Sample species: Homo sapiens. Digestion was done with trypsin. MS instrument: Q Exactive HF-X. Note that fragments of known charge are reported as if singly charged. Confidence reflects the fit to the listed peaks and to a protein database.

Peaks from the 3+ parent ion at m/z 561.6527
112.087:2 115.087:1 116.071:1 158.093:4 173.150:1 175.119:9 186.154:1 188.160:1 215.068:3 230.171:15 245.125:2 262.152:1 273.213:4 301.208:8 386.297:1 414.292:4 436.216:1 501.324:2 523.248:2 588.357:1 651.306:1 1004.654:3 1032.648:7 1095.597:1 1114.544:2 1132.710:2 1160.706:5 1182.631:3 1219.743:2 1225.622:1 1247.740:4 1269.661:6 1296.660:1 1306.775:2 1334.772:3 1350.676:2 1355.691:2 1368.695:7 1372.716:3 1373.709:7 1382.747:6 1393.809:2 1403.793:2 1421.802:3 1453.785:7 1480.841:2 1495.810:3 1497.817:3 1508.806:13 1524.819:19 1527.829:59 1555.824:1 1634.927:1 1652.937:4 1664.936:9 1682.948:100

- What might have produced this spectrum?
  [+229.1629]-ALSSSK[+229.1629]QSSSSR
Certainty: 0.99

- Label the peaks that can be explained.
  immonium R-NH3 (112.087) | y1-NH3 (158.093) | y1 (175.119) | whole tag (230.171) | y2-NH3 (245.125) | y2 (262.152) | a1 (273.213) | b1 (301.208) | a2 (386.297) | b2 (414.292) | y4 (436.216) | b3 (501.324) | y5 (523.248) | b4 (588.357) | y6 (651.306) | a6 (1004.654) | b6 (1032.648) | y8 (1095.597) | a7 (1132.710) | b7 (1160.706) | y9 (1182.631) | a8 (1219.743) | b8 (1247.740) | y10 (1269.661) | a9 (1306.775) | b9 (1334.772) | y11 (1382.747) | a10 (1393.809) | b10-H2O (1403.793) | b10 (1421.802) | precursor (1682.948)

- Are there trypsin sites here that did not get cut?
  1 left uncut: after K6.

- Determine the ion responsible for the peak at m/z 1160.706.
  At m/z 1160.706 the ion is b7, which denotes the first 7 residues (ALSSSKQ), charge 1+.

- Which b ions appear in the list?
  b1, b2, b3, b4, b6, b7, b8, b9 and b10.

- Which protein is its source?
  Activated RNA polymerase II transcriptional coactivator p15 (SUB1, P53999), residues 48 to 59.